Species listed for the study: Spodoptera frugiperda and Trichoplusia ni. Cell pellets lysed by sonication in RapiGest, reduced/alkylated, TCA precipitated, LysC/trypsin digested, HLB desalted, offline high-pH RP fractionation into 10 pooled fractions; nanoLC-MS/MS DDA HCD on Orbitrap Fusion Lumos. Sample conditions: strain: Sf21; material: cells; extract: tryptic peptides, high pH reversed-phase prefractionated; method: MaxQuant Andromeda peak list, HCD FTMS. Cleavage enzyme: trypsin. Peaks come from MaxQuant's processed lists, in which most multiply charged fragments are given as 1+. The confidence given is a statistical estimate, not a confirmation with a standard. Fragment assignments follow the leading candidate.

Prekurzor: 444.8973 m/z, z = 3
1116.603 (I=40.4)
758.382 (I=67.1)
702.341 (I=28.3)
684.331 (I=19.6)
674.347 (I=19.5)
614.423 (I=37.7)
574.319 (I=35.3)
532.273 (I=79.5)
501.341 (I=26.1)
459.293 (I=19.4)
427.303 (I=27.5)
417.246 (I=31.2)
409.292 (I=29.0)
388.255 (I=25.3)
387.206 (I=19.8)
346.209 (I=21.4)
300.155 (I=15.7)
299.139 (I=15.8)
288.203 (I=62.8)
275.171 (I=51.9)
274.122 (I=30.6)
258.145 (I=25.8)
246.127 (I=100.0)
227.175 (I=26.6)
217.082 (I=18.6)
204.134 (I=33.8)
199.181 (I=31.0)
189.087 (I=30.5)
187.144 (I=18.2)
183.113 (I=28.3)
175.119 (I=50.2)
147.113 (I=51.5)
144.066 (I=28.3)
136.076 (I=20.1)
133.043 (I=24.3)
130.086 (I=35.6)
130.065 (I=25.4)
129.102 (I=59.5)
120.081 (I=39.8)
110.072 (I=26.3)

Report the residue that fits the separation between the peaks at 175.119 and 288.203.
Observed difference: 113.084. Matching residue: leucine or isoleucine (L/I). Residue mass: 113.084.

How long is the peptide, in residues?
It contains 11 residues.

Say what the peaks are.
175.119 y1; 288.203 y2; 417.246 y3; 532.273 y4; 1116.603 y9; 217.082 b2; 702.341 b6; 684.331 b6-H2O; 189.087 a2; 674.347 a6

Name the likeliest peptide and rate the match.
DTLRDTVDELR
Confidence: 0.99

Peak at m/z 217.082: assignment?
The signal at m/z 217.082 is annotated b2: the first 2 residues (DT), charge 1+.

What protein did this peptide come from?
Protein hook (SFRICE_005995, A0A2H1X4H9, Spodoptera frugiperda), residues 417 to 427; it is shared, with other genes numbering 2.

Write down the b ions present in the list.
b2 and b6.

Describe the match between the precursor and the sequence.
The error is +1.5 ppm relative to the theoretical m/z of 444.8966.